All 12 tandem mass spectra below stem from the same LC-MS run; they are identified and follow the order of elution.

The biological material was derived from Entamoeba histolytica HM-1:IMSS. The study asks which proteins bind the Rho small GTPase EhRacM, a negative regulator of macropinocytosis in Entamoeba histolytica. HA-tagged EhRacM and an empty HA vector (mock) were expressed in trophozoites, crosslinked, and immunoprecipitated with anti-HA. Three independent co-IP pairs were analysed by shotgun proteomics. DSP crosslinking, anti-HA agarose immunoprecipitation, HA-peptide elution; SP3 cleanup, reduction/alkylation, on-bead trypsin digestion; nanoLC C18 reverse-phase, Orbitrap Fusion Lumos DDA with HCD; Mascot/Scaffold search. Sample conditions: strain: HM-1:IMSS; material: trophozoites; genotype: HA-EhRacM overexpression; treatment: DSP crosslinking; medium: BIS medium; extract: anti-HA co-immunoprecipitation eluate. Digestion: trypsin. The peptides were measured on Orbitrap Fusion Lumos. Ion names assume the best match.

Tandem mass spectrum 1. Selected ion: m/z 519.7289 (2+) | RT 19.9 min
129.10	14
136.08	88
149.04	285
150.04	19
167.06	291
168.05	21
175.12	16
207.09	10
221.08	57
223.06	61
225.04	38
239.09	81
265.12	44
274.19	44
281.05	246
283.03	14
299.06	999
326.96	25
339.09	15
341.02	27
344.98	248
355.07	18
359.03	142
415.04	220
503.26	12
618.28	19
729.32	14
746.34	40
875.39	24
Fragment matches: Imm-Y (136.08); y1+ (175.12); a2+ (265.12); y2+ (274.19); y4+ (503.26); y5+ (618.28); y6-NH3+ (729.32); y6+ (746.34); y7+ (875.39)
Match: YEQDNDVR
Confidence: 0.90
Runners-up: -

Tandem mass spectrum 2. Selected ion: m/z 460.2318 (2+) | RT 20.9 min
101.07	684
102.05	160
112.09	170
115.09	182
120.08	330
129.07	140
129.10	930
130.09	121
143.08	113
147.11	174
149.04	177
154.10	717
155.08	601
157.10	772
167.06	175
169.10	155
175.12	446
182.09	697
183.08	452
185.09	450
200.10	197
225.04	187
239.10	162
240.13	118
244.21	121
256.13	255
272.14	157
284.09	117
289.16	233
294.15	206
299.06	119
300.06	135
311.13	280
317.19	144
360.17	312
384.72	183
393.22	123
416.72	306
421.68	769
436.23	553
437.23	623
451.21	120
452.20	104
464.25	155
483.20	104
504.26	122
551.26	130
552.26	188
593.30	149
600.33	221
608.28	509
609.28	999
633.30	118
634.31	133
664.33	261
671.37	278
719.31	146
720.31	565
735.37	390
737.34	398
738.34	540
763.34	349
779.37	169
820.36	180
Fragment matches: Imm-E (102.05); y1-H2O+ (129.10); y1-NH3+ (130.09); y1+ (147.11); a2+ (157.10); b2+ (185.09); b3+ (256.13); y2+ (294.15); y8-CH4SO++ (384.72); y3+ (393.22); y8++ (416.72); y4+ (464.25); y5+ (593.30); y6-CH4SO+ (600.33); y6+ (664.33); y7-CH4SO+ (671.37); y7+ (735.37)
Match: SPAAEAVM(+15.99)K
Confidence: 0.99
Runners-up: -

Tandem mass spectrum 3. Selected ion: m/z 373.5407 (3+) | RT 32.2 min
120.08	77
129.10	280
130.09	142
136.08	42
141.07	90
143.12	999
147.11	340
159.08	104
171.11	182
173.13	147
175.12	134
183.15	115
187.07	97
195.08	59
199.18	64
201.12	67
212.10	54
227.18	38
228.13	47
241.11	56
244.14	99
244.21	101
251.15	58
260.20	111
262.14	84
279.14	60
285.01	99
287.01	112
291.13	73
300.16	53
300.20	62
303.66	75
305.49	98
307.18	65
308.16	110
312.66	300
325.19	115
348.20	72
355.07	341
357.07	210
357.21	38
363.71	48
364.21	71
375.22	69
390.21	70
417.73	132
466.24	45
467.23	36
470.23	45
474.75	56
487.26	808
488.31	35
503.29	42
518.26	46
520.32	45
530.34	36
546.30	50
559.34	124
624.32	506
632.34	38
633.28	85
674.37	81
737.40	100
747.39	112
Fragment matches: a2+ (143.12); b2+ (171.11); y1+ (175.12); int(NP) (212.10); int(LN) (228.13); y4++ (244.14); int(IH) (251.15); y5-H2O++ (303.66); y5++ (312.66); int(LNP) (325.19); int(PIH) (348.20); y3+ (390.21); y7++ (417.73); y8-NH3++ (466.24); y4-NH3+ (470.23); y8++ (474.75); y4+ (487.26); y5+ (624.32); y6+ (737.40)
Match: GLNPIHPSQR
Confidence: 0.99
Runners-up: -

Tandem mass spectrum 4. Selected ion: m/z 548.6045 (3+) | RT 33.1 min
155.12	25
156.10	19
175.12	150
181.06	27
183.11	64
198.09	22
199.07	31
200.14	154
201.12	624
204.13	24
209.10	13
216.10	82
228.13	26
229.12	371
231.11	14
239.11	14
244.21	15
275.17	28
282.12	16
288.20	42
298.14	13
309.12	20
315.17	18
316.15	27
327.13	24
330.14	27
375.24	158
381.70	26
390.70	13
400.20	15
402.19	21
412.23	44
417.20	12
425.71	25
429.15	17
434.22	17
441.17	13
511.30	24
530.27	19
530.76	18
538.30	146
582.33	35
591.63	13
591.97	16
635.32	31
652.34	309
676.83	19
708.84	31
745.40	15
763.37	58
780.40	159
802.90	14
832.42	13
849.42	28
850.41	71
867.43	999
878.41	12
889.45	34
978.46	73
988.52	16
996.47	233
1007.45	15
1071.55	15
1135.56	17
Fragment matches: a2+ (200.14); y2+ (204.13); b2+ (228.13); y3+ (275.17); b3-NH3+ (298.14); b3+ (315.17); y4+ (412.23); y5+ (511.30); y6+ (582.33); y14-CH4SO++ (676.83); y14++ (708.84); y7+ (745.40); y9+ (889.45); y10+ (988.52); y11-CH4SO+ (1071.55); y11+ (1135.56)
Match: NLSGHM(+15.99)VGSYAVHAGK
Confidence: 0.90
Runners-up: -

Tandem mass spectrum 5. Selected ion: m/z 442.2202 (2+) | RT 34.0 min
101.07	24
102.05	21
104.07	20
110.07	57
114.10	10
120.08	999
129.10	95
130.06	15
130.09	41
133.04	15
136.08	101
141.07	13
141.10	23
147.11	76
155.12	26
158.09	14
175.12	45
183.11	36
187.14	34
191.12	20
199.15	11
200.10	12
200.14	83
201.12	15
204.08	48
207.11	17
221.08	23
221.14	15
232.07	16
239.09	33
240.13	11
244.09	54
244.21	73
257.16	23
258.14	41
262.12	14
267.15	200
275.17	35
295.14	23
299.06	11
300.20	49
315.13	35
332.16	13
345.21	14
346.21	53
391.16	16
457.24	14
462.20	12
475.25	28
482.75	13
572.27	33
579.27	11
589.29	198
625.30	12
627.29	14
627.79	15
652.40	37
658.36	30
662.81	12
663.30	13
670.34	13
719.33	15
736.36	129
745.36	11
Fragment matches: Imm-Q (101.07); Imm-E (102.05); Imm-F (120.08); y1-H2O+ (129.10); y1-NH3+ (130.09); y1+ (147.11); int(AQ) (200.10); int(NE) (244.09); y2-H2O+ (257.16); y2-NH3+ (258.14); int(FN) (262.12); a2+ (267.15); y2+ (275.17); b2+ (295.14); int(NEA) (315.13); y3+ (346.21); int(FNE) (391.16); y4-H2O+ (457.24); int(FNEA) (462.20); y4+ (475.25); y5-NH3+ (572.27); y5+ (589.29); y6-NH3+ (719.33); y6+ (736.36)
Match: FFNEAQK
Confidence: 0.99
Runners-up: -

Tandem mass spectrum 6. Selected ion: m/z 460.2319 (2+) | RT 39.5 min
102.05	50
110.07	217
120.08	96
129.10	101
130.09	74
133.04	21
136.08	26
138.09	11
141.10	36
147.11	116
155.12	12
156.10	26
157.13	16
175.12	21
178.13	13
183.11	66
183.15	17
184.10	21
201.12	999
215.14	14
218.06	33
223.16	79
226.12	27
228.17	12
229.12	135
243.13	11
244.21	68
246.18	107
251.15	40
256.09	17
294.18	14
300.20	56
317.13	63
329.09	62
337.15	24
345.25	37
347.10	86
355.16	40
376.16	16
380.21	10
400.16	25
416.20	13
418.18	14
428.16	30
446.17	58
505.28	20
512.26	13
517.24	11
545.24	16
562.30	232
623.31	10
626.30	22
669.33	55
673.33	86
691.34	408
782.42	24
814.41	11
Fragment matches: Imm-E (102.05); y1-H2O+ (129.10); y1-NH3+ (130.09); Imm-C(cam) (133.04); y1+ (147.11); a2+ (201.12); int(LE-CO) (215.14); int(GC(+57.02)) (218.06); y2-H2O+ (228.17); b2+ (229.12); int(LE) (243.13); y2+ (246.18); int(GC(+57.02)V) (317.13); int(EGC(+57.02)-H2O) (329.09); y3+ (345.25); int(EGC(+57.02)) (347.10); int(GC(+57.02)VV) (416.20); int(EGC(+57.02)V) (446.17); y4+ (505.28); y5+ (562.30); y6-H2O+ (673.33); y6+ (691.34)
Match: DLEGC(+57.02)VVK
Confidence: 0.99
Runners-up: -
Probable co-eluting peptide: HIFNNFK, charge 2, m/z 460.24; its peaks: b2+ (251.15); y2+ (294.18); b4+ (512.26); b5+ (626.30); y5+ (669.33); y6+ (782.42)

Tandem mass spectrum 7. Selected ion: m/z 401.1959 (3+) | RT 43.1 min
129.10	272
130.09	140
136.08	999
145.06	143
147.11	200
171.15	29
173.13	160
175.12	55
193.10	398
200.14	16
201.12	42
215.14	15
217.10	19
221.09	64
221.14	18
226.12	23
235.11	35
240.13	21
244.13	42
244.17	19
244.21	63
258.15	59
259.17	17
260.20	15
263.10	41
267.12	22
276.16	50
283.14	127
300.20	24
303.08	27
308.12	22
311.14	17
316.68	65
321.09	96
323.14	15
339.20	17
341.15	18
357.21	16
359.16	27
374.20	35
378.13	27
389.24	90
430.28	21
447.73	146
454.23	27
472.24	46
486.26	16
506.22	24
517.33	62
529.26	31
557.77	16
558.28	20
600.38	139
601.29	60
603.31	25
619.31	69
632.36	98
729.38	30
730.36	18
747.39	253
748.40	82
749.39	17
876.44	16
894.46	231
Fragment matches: y1-H2O+ (129.10); y1-NH3+ (130.09); Imm-Y (136.08); b2+ (145.06); y1+ (147.11); int(GY-CO) (193.10); int(GY) (221.09); int(FD-CO) (235.11); int(DK) (244.13); y2-H2O+ (258.15); y4++ (259.17); int(FD) (263.10); y2+ (276.16); int(YF-CO) (283.14); b3+ (308.12); int(YF) (311.14); y5++ (316.68); int(DKL) (357.21); int(DDK) (359.16); y6++ (374.20); int(FDD) (378.13); y3+ (389.24); y7++ (447.73); int(DDKL) (472.24); int(DKLE) (486.26); int(FDDK) (506.22); y4+ (517.33); y8++ (529.26); y9++ (557.77); y9++ 13C (558.28); p++ (601.29); y5+ (632.36); y6-H2O+ (729.38); y6-NH3+ (730.36); y6+ (747.39); y7-H2O+ (876.44); y7+ (894.46)
Match: SGYFDDKLEK
Confidence: 0.99
Runners-up: -

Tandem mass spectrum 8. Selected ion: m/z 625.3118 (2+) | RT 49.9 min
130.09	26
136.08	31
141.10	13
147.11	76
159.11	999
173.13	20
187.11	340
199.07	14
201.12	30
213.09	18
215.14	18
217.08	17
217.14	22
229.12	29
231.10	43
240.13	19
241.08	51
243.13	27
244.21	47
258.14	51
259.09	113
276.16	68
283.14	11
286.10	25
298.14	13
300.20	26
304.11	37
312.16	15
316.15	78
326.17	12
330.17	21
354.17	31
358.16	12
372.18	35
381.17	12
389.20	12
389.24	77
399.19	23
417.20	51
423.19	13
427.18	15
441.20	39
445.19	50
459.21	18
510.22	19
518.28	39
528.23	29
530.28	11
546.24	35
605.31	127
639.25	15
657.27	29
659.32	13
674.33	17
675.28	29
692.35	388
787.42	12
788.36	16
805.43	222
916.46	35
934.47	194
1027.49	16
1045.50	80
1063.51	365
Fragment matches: y1-NH3+ (130.09); y1+ (147.11); a2+ (159.11); int(LS-CO) (173.13); b2+ (187.11); int(SE-H2O) (199.07); int(LS) (201.12); int(EL-CO) (215.14); int(SE) (217.08); int(VE) (229.12); int(EE-CO) (231.10); int(EE-H2O) (241.08); int(EL) (243.13); y2-H2O+ (258.14); int(EE) (259.09); y2+ (276.16); int(SSE-H2O) (286.10); b3-H2O+ (298.14); int(SSE) (304.11); int(ELS-H2O) (312.16); b3+ (316.15); int(ELS) (330.17); int(EEL-H2O) (354.17); int(VEE) (358.16); int(EEL) (372.18); y3+ (389.24); a4+ (417.20); b4-H2O+ (427.18); b4+ (445.19); int(EELS) (459.21); y4+ (518.28); y5+ (605.31); y6-H2O+ (674.33); y6+ (692.35); y7-H2O+ (787.42); y7+ (805.43); y8-H2O+ (916.46); y8+ (934.47); y9-H2O+ (1045.50); y9+ (1063.51)
Match: SVEELSSEIEK
Confidence: 0.99
Runners-up: -

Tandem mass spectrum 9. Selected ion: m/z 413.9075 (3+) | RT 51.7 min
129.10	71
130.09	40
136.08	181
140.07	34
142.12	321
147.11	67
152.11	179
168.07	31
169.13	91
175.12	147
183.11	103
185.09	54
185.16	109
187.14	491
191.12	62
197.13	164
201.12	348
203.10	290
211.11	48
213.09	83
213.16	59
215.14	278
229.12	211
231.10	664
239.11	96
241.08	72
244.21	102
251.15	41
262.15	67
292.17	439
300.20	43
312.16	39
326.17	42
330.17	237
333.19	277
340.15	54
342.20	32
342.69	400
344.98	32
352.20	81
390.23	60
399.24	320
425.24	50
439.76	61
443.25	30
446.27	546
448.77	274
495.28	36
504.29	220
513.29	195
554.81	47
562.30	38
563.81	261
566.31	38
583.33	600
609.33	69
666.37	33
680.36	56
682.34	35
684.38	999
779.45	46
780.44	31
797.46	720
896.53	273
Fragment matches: y1+ (175.12); int(VL-CO) (185.16); a2+ (187.14); b2-H2O+ (197.13); int(EV-CO) (201.12); int(TE-CO) (203.10); int(EV-H2O) (211.11); int(TE-H2O) (213.09); int(VL) (213.16); b2+ (215.14); int(EV) (229.12); int(TE) (231.10); int(TH) (239.11); int(HL) (251.15); y2+ (262.15); y5++ (292.17); int(TEV-H2O) (312.16); b3-H2O+ (326.17); int(TEV) (330.17); y3+ (333.19); int(EVL) (342.20); y6++ (342.69); int(LTH) (352.20); y7-H2O++ (390.23); y7++ (399.24); b4-H2O+ (425.24); y8-H2O++ (439.76); b4+ (443.25); y4+ (446.27); y8++ (448.77); y9-H2O++ (504.29); y9++ (513.29); y10-H2O++ (554.81); y10++ (563.81); y5-NH3+ (566.31); y5+ (583.33); y6-H2O+ (666.37); y6+ (684.38); y7-H2O+ (779.45); y7-NH3+ (780.44); y7+ (797.46); y8+ (896.53)
Match: LTEVLTHLASR
Confidence: 0.99
Runners-up: -

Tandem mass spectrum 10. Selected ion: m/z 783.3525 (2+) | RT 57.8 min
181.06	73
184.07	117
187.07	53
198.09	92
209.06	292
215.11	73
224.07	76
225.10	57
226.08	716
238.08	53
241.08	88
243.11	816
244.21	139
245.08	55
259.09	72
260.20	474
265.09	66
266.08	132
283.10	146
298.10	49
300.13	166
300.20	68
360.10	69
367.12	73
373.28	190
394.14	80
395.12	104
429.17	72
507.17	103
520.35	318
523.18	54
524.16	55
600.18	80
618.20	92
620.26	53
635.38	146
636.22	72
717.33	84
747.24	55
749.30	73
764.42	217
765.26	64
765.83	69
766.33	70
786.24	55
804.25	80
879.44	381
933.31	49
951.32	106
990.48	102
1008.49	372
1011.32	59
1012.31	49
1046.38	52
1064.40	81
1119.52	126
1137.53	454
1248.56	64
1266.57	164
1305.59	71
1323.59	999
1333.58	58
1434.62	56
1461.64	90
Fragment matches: int(GE) (187.07); a2+ (215.11); b2-H2O+ (225.10); b2-NH3+ (226.08); int(EE-H2O) (241.08); b2+ (243.11); int(ED) (245.08); int(EE) (259.09); y2+ (260.20); b3-NH3+ (283.10); b3+ (300.13); int(DED) (360.10); y3+ (373.28); b4+ (429.17); int(DEDF) (507.17); y4+ (520.35); y5+ (635.38); y12-H2O++ (717.33); y6+ (764.42); y7+ (879.44); y8-H2O+ (990.48); y8+ (1008.49); y9-H2O+ (1119.52); y9+ (1137.53); y10-H2O+ (1248.56); y10+ (1266.57); y11-H2O+ (1305.59); y11+ (1323.59); y12-NH3+ (1434.62)
Match: NQGEEEDEDFILK
Confidence: 0.99
Runners-up: -

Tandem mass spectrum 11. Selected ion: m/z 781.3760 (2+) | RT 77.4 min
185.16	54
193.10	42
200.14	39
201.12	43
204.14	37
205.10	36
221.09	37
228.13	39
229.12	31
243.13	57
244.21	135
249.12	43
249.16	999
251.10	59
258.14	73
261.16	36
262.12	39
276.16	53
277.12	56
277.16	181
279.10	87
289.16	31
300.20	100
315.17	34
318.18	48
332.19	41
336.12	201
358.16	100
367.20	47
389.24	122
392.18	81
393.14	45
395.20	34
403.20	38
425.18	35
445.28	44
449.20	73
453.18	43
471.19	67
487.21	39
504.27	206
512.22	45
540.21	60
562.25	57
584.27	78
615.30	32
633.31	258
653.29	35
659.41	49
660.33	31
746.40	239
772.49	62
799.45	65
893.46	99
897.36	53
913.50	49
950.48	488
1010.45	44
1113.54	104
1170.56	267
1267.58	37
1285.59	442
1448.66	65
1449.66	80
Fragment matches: int(GY-CO) (193.10); int(DL-CO) (201.12); int(GF) (205.10); int(GY) (221.09); int(DL) (229.12); int(IE) (243.13); a2+ (249.16); int(YD-CO) (251.10); y2-H2O+ (258.14); int(FI) (261.16); y2+ (276.16); b2+ (277.16); int(YD) (279.10); int(GFI) (318.18); int(YDG) (336.12); int(IED) (358.16); y3+ (389.24); b3+ (392.18); int(DGYG) (393.14); int(GYGF) (425.18); b4+ (449.20); int(EDLE) (487.21); y4+ (504.27); y5-H2O+ (615.30); y5+ (633.31); y6+ (746.40); y7+ (893.46); y8+ (950.48); y9+ (1113.54); y10+ (1170.56); y11-H2O+ (1267.58); y11+ (1285.59); y12+ (1448.66); y12+ 13C (1449.66)
Match: LYDGYGFIEDLEK
Confidence: 0.99
Runners-up: -

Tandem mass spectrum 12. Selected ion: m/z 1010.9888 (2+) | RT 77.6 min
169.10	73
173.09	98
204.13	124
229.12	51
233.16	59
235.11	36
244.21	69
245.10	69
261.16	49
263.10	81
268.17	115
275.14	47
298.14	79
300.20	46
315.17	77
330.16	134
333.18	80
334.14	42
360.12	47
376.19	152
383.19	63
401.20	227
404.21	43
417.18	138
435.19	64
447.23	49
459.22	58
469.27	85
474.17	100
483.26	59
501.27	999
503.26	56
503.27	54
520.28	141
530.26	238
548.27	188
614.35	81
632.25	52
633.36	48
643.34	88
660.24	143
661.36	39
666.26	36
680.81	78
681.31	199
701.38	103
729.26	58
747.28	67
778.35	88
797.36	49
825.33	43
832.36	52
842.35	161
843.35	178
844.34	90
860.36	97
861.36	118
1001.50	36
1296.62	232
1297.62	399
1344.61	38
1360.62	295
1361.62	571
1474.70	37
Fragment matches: int(PA) (169.10); b2+ (173.09); y2+ (204.13); int(LD) (229.12); int(FI-CO) (233.16); int(DF-CO) (235.11); int(PM(+15.99)) (245.10); int(FI) (261.16); int(DF) (263.10); b3-H2O+ (268.17); int(PAE) (298.14); y3-H2O+ (315.17); int(TLD) (330.16); y3+ (333.18); int(PM(+15.99)D) (360.12); int(LDF) (376.19); b4-H2O+ (383.19); b4+ (401.20); y4+ (404.21); int(PM(+15.99)DN) (474.17); y5-H2O+ (483.26); y5+ (501.27); a5+ (520.28); b5-H2O+ (530.26); b5+ (548.27); y6+ (614.35); a6+ (633.36); b6-H2O+ (643.34); int(PM(+15.99)DNW) (660.24); b6+ (661.36); y12++ (680.81); y7+ (701.38); int(PM(+15.99)DNWS) (747.28); y9+ (1001.50); y12-CH4SO+ (1296.62); y12+ (1360.62)
Match: ATLDFIPM(+15.99)DNWSIPAEGK
Confidence: 0.99
Runners-up: -